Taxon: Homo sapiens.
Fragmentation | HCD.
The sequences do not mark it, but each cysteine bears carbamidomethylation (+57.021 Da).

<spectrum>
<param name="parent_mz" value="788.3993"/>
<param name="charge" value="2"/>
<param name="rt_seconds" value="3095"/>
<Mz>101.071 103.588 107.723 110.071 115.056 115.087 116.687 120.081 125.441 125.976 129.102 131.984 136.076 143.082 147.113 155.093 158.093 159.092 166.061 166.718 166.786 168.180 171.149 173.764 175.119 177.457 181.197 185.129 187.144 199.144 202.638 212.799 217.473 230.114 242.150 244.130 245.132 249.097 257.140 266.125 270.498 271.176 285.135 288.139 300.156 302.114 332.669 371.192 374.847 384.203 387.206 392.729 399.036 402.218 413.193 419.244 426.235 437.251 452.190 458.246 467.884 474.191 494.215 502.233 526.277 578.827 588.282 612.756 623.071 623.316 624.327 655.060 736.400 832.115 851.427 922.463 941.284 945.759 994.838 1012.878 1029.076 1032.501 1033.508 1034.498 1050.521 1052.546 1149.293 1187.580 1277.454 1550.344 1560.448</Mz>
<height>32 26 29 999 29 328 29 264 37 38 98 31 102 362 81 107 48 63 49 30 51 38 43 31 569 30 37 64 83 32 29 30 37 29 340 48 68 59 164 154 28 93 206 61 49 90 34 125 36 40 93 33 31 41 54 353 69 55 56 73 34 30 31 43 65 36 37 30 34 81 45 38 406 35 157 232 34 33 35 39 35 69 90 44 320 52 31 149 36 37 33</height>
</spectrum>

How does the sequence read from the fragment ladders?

Neutral mass 1574.784 Da (precursor m/z 788.3993, 2+).

y series, read from the C-terminus, beginning at water plus a proton (19.018):
y1 175.119: +156.101 = R
y3 437.251: +262.132 = a gap that fits V + Y (order open)
y 623.316: +186.065 = a gap that fits W, or A + D, or E + G (order open)
y 736.400: +113.084 = L/I
y 851.427: +115.027 = D
y 922.463: +71.036 = A
y 1050.521: +128.058 = Q
y 1187.580: +137.059 = H
Interval from the last y ion to the full peptide (MH+): 388.21 = an open gap

Reading from the N-terminal end, the b series starts at a proton (1.007):
b 143.082: +142.075 = a mass that would fit A + A
b 242.150: +99.068 = V
b 526.277: +284.127 = a gap that fits F + H (order open)

Joining the ladders at b 242.150 and y 1187.580: 147.07 = F

Partial sequence: [gap 142.075]VFHQADL[gap 186.065][gap 262.132]R. Any L could be I.

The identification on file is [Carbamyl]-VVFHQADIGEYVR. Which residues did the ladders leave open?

- [Carbamyl]-V: calculated 142.074, observed 142.075
- GE: calculated 186.064, observed 186.065
- YV: calculated 262.132, observed 262.132
Its calculated mass is 1574.784 Da, and the precursor gives 1574.784.

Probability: 99%
Ions assigned: immonium H at 110.071; y(1) at 175.119; y(6) at 736.400; b(1) at 143.082; y(3)-H2O at 419.244; b(2) at 242.150; a(1) at 115.087; y(9) at 1050.521; immonium F at 120.081; y(8) at 922.463; internal-FH at 285.135; internal-FH-CO at 257.140; y(7) at 851.427; internal-HQ at 266.125; y(10) at 1187.580; immonium Y at 136.076; y(5) at 623.316; b(4) at 526.277; internal-HQAD at 452.190; y(3) at 437.251; internal-FHQ at 413.193; internal-ADI at 300.156; y(1)-NH3 at 158.093; internal-VFH at 384.203; immonium Q at 101.071